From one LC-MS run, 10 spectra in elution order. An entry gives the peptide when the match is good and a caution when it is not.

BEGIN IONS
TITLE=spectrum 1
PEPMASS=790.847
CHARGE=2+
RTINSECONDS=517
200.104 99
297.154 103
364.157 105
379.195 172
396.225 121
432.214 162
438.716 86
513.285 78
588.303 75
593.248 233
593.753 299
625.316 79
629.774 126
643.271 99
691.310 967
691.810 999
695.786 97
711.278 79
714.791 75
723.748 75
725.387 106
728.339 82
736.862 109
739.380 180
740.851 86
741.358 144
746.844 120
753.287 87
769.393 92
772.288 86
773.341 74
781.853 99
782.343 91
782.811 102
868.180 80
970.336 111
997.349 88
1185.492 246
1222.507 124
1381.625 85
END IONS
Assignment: AQPVPC[+57.0215]ETHSDPSR (confidence 90%)
Modifications: carbamidomethylation on C6 | Bonds covered: 5 of 13 | Source protein: Major facilitator superfamily domain-containing protein 6 (MFSD6, Q6ZSS7) | Protein positions: 738-751 | Residues the ladder does not order: A1-Q2, P5-E7, T8-D11, P12-R14
Labelled peaks: 1185.49 [y10] | 593.25 [y10^2] | 1381.63 [y12 +PV] | 691.31 [y12^2] | 200.10 [b2 +AQ] | 297.15 [b3 +P] | 396.23 [b4 +V] | 782.34 [b7 +PC[+57.0215]E] | 1222.51 [b11] | 379.20 [b4-NH3] | 781.85 [precursor-H2O^2] | 593.75 [y10^2 iso1] | 691.81 [y12^2 iso1]

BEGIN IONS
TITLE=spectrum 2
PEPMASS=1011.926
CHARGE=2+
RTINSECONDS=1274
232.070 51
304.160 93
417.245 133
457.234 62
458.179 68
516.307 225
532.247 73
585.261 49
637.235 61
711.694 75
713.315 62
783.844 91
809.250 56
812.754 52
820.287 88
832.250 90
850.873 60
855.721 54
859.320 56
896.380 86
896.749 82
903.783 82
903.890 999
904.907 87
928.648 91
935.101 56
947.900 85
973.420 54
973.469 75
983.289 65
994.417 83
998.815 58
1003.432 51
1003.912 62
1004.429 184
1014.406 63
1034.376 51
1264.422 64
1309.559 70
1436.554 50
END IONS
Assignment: ESPGSQQC[+57.0215]C[+57.0215]QESEVLER (confidence 90%)
Modifications: carbamidomethylation on C8 and carbamidomethylation on C9 | Bonds covered: 6 of 16 | Residues the ladder does not order: E1-S2, P3-Q7, Q10-E13, E16-R17
Labelled peaks: 304.16 [y2 +ER] | 417.25 [y3 +L] | 516.31 [y4 +V] | 1309.56 [y10] | 903.89 [y15^2] | 1034.38 [b9] | 1003.43 [precursor-NH3^2]

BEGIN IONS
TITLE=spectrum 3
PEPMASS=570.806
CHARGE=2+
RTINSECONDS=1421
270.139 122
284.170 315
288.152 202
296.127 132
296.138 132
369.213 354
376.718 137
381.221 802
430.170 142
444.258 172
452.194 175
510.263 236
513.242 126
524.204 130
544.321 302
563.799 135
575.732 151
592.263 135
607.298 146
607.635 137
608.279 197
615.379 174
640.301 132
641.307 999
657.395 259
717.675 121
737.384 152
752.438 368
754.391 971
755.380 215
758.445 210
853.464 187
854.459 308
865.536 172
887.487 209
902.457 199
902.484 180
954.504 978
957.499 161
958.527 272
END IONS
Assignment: SVTVIMEPHK (confidence 99%)
Modifications: none | Bonds covered: 7 of 9 | Source protein: Transformation/transcription domain-associated protein (TRRAP, Q9Y4A5) | Protein positions: 1274-1283 | Residues the ladder does not order: S1-V2, H9-K10
Labelled peaks: 284.17 [y2 +HK] | 381.22 [y3 +P] | 510.26 [y4 +E] | 641.31 [y5 +M] | 754.39 [y6 +I] | 853.46 [y7 +V] | 954.50 [y8 +T] | 288.15 [b3 +SVT] | 369.21 [b4-H2O]

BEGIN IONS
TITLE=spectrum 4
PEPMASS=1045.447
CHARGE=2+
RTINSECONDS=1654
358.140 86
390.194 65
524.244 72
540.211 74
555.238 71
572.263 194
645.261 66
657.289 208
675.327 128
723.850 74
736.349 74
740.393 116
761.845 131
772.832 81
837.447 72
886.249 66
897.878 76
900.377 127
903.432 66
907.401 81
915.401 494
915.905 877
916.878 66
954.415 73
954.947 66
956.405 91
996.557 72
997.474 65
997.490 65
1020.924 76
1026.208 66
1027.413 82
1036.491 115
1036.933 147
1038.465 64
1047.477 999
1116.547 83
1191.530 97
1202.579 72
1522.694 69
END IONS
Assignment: EMPAEVNEEEEQADVNEK (confidence 90%)
Modifications: none | Bonds covered: 6 of 17 | Source protein: Protein Shroom3 (SHROOM3, Q8TF72) | Protein positions: 1765-1782 | Residues the ladder does not order: E1-M2, A4-V6, N7-E8, E9-Q12, A13-V15, N16-K18
Labelled peaks: 390.19 [y3 +NEK] | 675.33 [y6 +ADV] | 915.40 [y16^2] | 358.14 [b3 +EMP] | 657.29 [b6 +AEV] | 900.38 [b8 +NE] | 540.21 [b5-H2O] | 1036.93 [precursor-NH3^2] | 915.91 [y16^2 iso1]

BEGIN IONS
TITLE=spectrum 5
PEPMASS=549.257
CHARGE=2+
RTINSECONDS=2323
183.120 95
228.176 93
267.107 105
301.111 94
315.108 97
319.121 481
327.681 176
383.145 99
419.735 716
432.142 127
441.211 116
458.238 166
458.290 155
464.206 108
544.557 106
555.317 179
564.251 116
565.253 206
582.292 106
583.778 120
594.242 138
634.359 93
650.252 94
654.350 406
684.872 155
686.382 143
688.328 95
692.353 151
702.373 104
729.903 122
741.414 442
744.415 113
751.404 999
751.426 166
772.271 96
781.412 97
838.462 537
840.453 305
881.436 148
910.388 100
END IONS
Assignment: C[+57.0215]WPPVPGER (confidence 90%)
Modifications: carbamidomethylation on C1 | Bonds covered: 3 of 8 | Source protein: Glutathione hydrolase 5 proenzyme (GGT5, P36269) | Protein positions: 458-466 | Residues the ladder does not order: C1-W2, P4-V5, P6-R9
Labelled peaks: 458.24 [y4] | 654.35 [y6 +PV] | 327.68 [y6^2] | 751.40 [y7 +P] | 441.21 [y4-NH3] | 319.12 [a2]

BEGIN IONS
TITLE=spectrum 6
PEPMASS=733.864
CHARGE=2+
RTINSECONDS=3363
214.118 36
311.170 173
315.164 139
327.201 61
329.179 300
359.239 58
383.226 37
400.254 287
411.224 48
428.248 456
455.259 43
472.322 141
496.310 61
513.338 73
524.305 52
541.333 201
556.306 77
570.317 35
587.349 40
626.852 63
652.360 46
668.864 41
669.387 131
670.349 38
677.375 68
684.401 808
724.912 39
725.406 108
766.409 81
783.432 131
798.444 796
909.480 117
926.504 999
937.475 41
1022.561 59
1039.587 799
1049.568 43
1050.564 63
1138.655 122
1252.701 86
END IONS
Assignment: QISSNKC[+57.0215]FGGLQK (confidence 60%)
Labelled peaks: 937.48 [y8] | 329.18 [b3 +QIS] | 428.25 [y4-NH3] | 311.17 [b3-H2O]

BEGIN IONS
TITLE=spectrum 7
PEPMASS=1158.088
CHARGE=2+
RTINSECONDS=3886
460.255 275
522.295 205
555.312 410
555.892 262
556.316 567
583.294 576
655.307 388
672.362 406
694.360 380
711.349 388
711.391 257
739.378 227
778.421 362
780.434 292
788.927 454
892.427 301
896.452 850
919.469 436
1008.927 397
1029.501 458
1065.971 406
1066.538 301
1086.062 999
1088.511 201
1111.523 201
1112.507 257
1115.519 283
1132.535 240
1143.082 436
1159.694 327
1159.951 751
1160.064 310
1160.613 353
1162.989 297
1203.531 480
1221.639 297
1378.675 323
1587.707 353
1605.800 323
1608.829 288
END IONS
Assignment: FLAQLHGEPQQELLQC[+57.0215]YLK (confidence 90%)
Modifications: carbamidomethylation on C16 | Bonds covered: 6 of 18 | Source protein: E3 ubiquitin-protein ligase RNF213 (RNF213, Q63HN8) | Protein positions: 3751-3769 | Residues the ladder does not order: F1-Q4, L5-H6, G7-E8, P9-E12, C16-K19
Labelled peaks: 583.29 [y4] | 711.35 [y5 +Q] | 1605.80 [y13] | 460.26 [b4] | 896.45 [b8] | 1378.68 [b12] | 919.47 [y15-H2O^2] | 556.32 [b5-NH3]

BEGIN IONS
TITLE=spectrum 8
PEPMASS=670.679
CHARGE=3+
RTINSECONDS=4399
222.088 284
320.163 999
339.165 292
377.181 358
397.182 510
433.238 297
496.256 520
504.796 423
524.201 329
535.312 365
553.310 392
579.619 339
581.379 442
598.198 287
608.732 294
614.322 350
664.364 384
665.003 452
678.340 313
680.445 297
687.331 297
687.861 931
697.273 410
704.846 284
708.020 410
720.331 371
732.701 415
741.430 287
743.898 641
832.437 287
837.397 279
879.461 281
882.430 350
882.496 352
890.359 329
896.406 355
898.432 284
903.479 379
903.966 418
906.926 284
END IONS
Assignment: GFGYVLFENTDSVHLALK (confidence 90%)
Modifications: none | Bonds covered: 5 of 17 | Source protein: RNA-binding protein 34 (RBM34, P42696) | Protein positions: 329-346 | Residues the ladder does not order: G1-F2, G3-V5, L6-T10, D11-S12, H14-K18
Labelled peaks: 581.38 [y5] | 680.45 [y6 +V] | 882.50 [y8 +DS] | 743.90 [y13^2] | 903.48 [y16^2 +GYV] | 433.24 [y8-NH3^2] | 678.34 [y12-H2O^2] | 665.00 [precursor-NH3^3] | 320.16 [int GYV]

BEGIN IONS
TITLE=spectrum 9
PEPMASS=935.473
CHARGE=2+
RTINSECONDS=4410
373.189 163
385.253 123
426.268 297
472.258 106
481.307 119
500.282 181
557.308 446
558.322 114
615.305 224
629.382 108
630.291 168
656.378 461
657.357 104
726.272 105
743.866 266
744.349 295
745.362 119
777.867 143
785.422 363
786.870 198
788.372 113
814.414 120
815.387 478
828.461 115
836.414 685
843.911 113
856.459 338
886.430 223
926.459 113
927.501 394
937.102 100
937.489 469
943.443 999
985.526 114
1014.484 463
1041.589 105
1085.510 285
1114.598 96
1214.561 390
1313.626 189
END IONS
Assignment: ALLQMVEAAGAAEDDPLR (confidence 99%)
Modifications: none | Bonds covered: 13 of 17 | Source protein: Anion exchange protein 2 (SLC4A2, P04920) | Protein positions: 659-676 | Residues the ladder does not order: A1-L3, P16-R18
Labelled peaks: 385.25 [y3 +PLR] | 500.28 [y4 +D] | 615.31 [y5 +D] | 744.35 [y6 +E] | 815.39 [y7 +A] | 886.43 [y8 +A] | 943.44 [y9 +G] | 1014.48 [y10 +A] | 1085.51 [y11 +A] | 1214.56 [y12 +E] | 1313.63 [y13 +V] | 786.87 [y15^2 +QM] | 426.27 [b4] | 557.31 [b5 +M] | 656.38 [b6 +V] | 785.42 [b7 +E] | 856.46 [b8 +A] | 927.50 [b9 +A] | 777.87 [y15-H2O^2] | 828.46 [a8] | 926.46 [precursor-H2O^2] | 373.19 [int LQM] | 472.26 [int LQMV]

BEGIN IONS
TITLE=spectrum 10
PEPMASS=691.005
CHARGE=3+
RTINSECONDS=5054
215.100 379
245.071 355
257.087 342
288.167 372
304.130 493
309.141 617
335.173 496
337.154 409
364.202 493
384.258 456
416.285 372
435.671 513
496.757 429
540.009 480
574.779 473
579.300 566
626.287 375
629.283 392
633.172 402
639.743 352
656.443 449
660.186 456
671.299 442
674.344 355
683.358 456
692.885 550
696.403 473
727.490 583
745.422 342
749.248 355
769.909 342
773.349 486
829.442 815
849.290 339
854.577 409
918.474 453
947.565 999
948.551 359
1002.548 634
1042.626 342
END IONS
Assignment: VDSDMNDAYLGYAAAIILR (confidence 60%)
Labelled peaks: 656.44 [y6] | 727.49 [y7 +A] | 947.57 [y9 +GY] | 215.10 [b2 +VD] | 384.26 [y3-NH3]

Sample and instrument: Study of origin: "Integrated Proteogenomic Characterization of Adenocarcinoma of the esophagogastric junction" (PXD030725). The sample under study is from Homo sapiens. Conditions of this sample: material: esophagogastric junction tissue. The sample was digested using trypsin. Recorded on autoflex.